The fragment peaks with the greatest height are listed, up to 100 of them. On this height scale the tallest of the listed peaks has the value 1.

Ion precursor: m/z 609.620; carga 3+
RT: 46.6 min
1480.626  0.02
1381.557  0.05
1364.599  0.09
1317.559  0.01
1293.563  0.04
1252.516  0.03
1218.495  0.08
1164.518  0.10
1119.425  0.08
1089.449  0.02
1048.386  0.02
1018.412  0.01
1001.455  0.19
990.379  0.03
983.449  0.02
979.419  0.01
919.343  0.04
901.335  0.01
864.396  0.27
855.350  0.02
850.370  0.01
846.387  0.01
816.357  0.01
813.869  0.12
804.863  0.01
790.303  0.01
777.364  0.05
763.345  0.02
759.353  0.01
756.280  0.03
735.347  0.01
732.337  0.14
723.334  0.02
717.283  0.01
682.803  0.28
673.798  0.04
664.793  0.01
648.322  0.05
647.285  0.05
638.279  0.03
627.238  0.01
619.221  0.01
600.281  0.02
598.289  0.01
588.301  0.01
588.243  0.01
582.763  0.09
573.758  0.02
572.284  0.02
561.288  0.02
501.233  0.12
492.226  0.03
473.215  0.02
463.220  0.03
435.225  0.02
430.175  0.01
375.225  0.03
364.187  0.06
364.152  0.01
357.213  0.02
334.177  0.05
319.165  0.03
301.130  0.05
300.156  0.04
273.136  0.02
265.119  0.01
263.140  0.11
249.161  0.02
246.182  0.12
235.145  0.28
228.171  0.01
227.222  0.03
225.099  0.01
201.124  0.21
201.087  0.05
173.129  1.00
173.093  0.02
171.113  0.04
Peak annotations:
| m/z | ion |
|---|---|
| 173.129 | a2+ |
| 235.145 | internal YV-CO |
| 682.803 | y12++ |
| 864.396 | y8+ |
| 201.124 | b2+ |
| 1001.455 | y9+ |
| 732.337 | y13++ |
| 813.869 | y14++ |
| 246.182 | y2+ |
| 501.233 | y9++ |
| 263.140 | internal YV |
| 1164.518 | y10+ |
| 582.763 | y10++ |
| 1364.599 | y12+ |
| 364.187 | b3+ |
| 648.322 | y6+ |
| 777.364 | y7+ |
| 647.285 | y11++ |
| 334.177 | internal YVA |
| 301.130 | internal YH |
| 201.087 | internal AE |
| 673.798 | y12-H2O++ |
| 1293.563 | y11+ |
| 171.113 | internal VA |
| 300.156 | internal VAE |
| 638.279 | y11-H2O++ |
| 463.220 | internal YVAE |
| 492.226 | y9-H2O++ |
| 375.225 | y3+ |
| 983.449 | y9-H2O+ |
| 573.758 | y10-H2O++ |
| 357.213 | y3-H2O+ |
| 723.334 | y13-H2O++ |
| 561.288 | y5+ |
| 273.136 | internal YH-CO |
| 173.093 | internal AE-CO |
| 804.863 | y14-H2O++ |
| 364.152 | internal AEY |
| 430.175 | internal EYH |
| 228.171 | y2-H2O+ |
| 846.387 | y8-H2O+ |
| 225.099 | internal HS |
| 759.353 | y7-H2O+ |
Peptide matches: {"SLYVAEYHSESGEEVK": "confident"}
Mods: none
Formula: C80H119N19O30
Theoretical neutral mass: 1825.8370 Da
Share of listed intensity explained: 83%
Backbone bonds with an ion: 12 of 15
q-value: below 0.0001
Protein: Probable ATP-dependent RNA helicase DDX6 (ddx6, A0AC58HUN9)
Protein's organism: Danio rerio
Neutral mass: 1825.838 Da
Order not fixed by the main ion series: S1-L2, G12-E13, V15-K16

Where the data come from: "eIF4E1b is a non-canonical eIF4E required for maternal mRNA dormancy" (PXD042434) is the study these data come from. Origin (species): Danio rerio. Anti-GFP agarose immunoprecipitation from oocyte or embryo lysates, on-bead tryptic digestion; nanoLC (PepMap C18, 120 min gradient) on Orbitrap Exploris 480 or Orbitrap Eclipse with FAIMS, data-dependent acquisition. Protease: trypsin. Peptide fragmentation: HCD.